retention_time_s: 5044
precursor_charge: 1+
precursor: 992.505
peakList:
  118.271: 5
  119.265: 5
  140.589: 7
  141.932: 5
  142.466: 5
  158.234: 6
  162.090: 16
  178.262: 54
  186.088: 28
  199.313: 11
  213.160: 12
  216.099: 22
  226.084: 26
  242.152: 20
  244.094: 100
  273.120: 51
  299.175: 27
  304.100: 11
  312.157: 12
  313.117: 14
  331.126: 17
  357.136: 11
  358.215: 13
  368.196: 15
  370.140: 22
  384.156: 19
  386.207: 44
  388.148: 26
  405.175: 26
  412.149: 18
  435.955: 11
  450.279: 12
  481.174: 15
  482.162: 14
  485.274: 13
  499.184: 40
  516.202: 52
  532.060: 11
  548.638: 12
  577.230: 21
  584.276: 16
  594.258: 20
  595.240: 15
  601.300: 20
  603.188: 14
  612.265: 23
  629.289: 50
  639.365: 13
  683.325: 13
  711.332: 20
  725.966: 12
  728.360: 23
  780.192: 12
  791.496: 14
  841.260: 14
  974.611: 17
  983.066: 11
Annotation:
216.099 a(2)
244.094 b(2)
273.120 int(SGQ)
299.175 int(GQL)
331.126 b(3)
370.140 b(4)-H2O
386.207 int(SGQL)
388.148 b(4)
499.184 b(5)-NH3
516.202 b(5)
601.300 a(6)
612.265 b(6)-NH3
629.289 b(6)
711.332 b(7)-NH3
728.360 b(7)
Best match: NESGQLVVF (almost certain)
Mods: none
Molecular formula: C44H69N11O15
Explained intensity: 46%
Observed mass: 991.498 Da
Stretches of unproven order: N1-E2, V8-F9

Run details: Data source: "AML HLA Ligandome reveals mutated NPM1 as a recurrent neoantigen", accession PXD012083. Organism(s): Homo sapiens. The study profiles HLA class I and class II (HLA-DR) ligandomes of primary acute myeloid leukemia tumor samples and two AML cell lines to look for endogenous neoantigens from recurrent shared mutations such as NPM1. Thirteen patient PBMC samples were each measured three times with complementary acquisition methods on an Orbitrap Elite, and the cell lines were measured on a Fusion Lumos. Recorded for this sample: clinical group: acute myeloid leukemia; extract: HLA-bound peptides (immunoprecipitation). Keep in mind that nobody digested this sample with a protease before measuring it. MS2 fragmentation method: HCD.